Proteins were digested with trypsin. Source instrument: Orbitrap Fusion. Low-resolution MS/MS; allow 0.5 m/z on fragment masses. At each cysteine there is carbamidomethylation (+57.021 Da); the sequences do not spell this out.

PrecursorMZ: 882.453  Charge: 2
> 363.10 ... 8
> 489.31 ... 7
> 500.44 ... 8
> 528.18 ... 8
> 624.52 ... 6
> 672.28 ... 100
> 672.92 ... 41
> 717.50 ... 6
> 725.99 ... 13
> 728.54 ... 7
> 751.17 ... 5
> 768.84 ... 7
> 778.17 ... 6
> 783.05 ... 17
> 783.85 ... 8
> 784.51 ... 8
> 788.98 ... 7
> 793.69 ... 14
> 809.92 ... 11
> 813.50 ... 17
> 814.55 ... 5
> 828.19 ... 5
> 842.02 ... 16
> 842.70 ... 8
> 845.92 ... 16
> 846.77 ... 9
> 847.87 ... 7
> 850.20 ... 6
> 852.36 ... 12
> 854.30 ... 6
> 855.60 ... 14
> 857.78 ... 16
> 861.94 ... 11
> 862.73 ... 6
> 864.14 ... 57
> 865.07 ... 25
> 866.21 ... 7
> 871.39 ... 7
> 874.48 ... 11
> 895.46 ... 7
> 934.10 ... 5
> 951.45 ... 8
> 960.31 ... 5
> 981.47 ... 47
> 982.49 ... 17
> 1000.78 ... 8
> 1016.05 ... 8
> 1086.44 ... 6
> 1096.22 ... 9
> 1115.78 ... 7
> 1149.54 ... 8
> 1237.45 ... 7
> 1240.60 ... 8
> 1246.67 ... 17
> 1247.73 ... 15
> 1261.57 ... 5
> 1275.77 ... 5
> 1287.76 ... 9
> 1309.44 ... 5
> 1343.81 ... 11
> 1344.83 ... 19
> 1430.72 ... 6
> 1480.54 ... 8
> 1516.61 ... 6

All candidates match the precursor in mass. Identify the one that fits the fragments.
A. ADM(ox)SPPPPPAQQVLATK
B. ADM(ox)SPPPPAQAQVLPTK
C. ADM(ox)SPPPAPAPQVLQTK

The answer is C.

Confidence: 99%
Explained peaks: 489.31: y4, 672.28: y13++, 813.50: y7, 814.55: y7 M+1, 852.36: a9, 951.45: b10, 981.47: y9, 982.49: y9 M+1, 1149.54: y11, 1246.67: y12, 1247.73: y12 M+1, 1275.77: b13, 1343.81: y13, 1430.72: y14, 1516.61: b15